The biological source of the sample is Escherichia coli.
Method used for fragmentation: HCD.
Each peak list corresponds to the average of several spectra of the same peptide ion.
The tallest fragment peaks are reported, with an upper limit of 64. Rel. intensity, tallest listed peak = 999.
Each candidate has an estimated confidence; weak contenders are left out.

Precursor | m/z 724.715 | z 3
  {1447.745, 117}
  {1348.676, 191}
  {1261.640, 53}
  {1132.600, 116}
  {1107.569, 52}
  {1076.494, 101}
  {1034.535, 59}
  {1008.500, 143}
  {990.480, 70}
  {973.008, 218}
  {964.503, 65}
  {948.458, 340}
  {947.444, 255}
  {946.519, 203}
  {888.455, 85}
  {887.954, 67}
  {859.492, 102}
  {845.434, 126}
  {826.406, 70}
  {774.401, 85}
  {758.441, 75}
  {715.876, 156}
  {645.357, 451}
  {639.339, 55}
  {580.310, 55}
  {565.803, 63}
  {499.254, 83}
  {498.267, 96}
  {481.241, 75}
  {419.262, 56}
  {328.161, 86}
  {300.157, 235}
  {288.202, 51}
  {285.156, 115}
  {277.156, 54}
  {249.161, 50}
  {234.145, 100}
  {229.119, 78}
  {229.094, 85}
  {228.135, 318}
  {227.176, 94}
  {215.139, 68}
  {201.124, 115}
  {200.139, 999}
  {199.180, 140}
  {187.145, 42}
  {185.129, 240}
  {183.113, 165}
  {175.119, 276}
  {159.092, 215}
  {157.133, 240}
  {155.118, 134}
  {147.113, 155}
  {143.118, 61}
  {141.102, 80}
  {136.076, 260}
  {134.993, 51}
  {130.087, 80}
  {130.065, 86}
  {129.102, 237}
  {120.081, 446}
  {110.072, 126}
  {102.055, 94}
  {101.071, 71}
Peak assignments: 147.113 y1 +K; 419.262 y4 +SGK; 645.357 y6 +PE; 758.441 y7 +L; 859.492 y8 +T; 946.519 y9 +S; 1132.600 y10 +W; 1261.640 y11 +E; 1348.676 y12 +S; 1447.745 y13 +V; 887.954 y16^2 +NNV; 973.008 y18^2 +GI; 228.135 b2 +NI; 285.156 b3 +G; 129.102 y1-18; 130.087 y1-17; 200.139 a2; 187.145 int. TL-28; 215.139 int. TL; 229.094 int. NN; 328.161 int. NNV; 499.254 int. PESGK; 102.055 immonium E; 159.092 immonium W; 888.455 y16^2 M+1
Best hit: NIGINNVVSEWSTLPESGKK (very strong, 99%)
Mods: none
Molecular formula: C95H154N26O32
Bond coverage: 13 of 19